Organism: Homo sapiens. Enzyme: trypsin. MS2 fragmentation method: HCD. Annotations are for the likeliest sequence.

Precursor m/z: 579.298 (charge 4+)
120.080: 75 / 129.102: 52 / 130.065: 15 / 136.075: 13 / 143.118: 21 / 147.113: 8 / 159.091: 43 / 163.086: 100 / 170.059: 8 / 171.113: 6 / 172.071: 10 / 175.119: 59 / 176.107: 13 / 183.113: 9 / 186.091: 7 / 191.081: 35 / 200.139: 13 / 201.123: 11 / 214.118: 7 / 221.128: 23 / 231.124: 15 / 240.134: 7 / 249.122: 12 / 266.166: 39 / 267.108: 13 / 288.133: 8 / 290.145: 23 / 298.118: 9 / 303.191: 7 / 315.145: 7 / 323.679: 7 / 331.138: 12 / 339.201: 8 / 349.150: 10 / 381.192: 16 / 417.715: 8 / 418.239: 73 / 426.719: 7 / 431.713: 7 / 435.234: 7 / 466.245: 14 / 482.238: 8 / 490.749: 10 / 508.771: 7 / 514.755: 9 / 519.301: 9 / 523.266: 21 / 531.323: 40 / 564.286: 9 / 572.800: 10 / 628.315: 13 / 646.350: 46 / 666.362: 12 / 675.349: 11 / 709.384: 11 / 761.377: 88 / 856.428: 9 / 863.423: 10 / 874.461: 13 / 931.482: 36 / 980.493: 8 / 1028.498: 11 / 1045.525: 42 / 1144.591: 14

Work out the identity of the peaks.
175.119 → y1
290.145 → y2
418.239 → y3
531.323 → y4
266.166 → y4++
646.350 → y5
323.679 → y5++
761.377 → y6
381.192 → y6++
874.461 → y7
931.482 → y8
466.245 → y8++
1045.525 → y9
523.266 → y9++
1144.591 → y10
572.800 → y10++
191.081 → b1
349.150 → b3
856.428 → b7
1028.498 → y9-NH3
514.755 → y9-NH3++
564.286 → y10-NH3++
628.315 → y11-NH3++
331.138 → b3-H2O
163.086 → a1
143.118 → internal GI-CO
171.113 → internal GI
172.071 → internal NG
214.118 → internal VN
267.108 → internal HE
315.145 → internal WQ
120.080 → F immonium
159.091 → W immonium

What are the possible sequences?
#1 [+43.0058]-FTGIKHEWQVNGLDDIKDR - almost certain

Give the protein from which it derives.
Cofilin-2 (CFL2, Q9Y281), residues 128 to 146.

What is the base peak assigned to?
The ion at m/z 163.086 is a1, corresponding to the first residue (F), charge 1+, minus CO.